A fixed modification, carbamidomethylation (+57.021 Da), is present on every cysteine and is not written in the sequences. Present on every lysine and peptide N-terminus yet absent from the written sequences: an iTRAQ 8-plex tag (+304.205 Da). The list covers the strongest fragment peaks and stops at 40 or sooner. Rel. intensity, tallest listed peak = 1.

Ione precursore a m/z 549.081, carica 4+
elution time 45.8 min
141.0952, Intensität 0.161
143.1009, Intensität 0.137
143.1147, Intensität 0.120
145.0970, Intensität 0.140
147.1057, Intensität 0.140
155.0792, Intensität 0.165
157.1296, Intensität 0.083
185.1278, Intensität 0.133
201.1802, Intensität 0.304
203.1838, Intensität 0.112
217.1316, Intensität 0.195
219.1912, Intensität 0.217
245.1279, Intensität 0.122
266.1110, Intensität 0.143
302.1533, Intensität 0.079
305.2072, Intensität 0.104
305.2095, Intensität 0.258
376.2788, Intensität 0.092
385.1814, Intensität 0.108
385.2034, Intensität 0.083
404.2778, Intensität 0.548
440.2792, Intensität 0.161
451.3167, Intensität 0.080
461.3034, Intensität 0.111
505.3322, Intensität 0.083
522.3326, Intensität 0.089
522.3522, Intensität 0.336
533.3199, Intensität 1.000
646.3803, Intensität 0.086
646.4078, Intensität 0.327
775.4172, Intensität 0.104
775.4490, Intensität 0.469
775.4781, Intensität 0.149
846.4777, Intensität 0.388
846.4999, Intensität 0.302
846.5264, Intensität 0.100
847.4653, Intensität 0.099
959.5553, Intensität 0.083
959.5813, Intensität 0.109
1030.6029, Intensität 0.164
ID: VEIEAIAVQGPFIKA, very high
Mods: only the fixed ones; Backbone bonds with an ion: 9 of 14; Species: Mus musculus; Order not fixed by the main ion series: V8-G10, P11-I13, K14-A15
Fragment matches: internal GP at 155.0792; internal AI at 185.1278; internal PF-CO at 217.1316; internal PF at 245.1279; intact tag at 305.2095; a1+ at 376.2788; internal EAIA at 385.2034; b1+ at 404.2778; y5++ at 440.2792; a2+ at 505.3322; y2+ at 522.3522; b2+ at 533.3199; b3+ at 646.4078; b4+ at 775.4490; b5+ at 846.4777; b6+ at 959.5813; b7+ at 1030.6029

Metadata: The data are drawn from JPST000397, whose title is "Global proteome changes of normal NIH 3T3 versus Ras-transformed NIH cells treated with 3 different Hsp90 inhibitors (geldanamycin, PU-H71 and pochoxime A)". Sample from Mus musculus. The sample: material: cultured fibroblast cells; time: 24 h treatment; medium: DMEM with 10% fetal bovine serum; mixed in run: normal NIH-3T3 and Ras-transformed NIH-3T3 cells treated with vehicle (DMSO), geldanamycin, PU-H71 or pochoxime A. Enzyme: trypsin. Acquired on TripleTOF 5600.